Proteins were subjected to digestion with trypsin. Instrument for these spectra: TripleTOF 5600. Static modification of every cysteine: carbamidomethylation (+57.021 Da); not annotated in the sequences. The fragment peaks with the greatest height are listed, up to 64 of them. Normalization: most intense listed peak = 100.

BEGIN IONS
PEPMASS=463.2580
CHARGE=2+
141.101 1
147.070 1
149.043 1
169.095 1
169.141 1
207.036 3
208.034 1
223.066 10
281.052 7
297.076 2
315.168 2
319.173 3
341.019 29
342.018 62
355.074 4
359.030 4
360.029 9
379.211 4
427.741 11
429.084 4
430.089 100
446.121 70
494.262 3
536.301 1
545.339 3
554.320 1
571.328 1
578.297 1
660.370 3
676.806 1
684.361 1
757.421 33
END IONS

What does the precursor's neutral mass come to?
Subtract 1.00728 from the m/z and multiply the result by 2: 924.501 Da.

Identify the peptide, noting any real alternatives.
APPDIISGR, probability 99%

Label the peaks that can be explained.
- y7, 757.421
- y8++, 427.741
- y7++, 379.211
- y3, 319.173
- y5, 545.339
- b5, 494.262
- y6, 660.370
- a2, 141.101
- b2, 169.095

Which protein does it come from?
Mitochondrial pyruvate carrier (A0A8D0V056), residues 48 to 56; the same sequence is also encoded elsewhere (other genes: 2).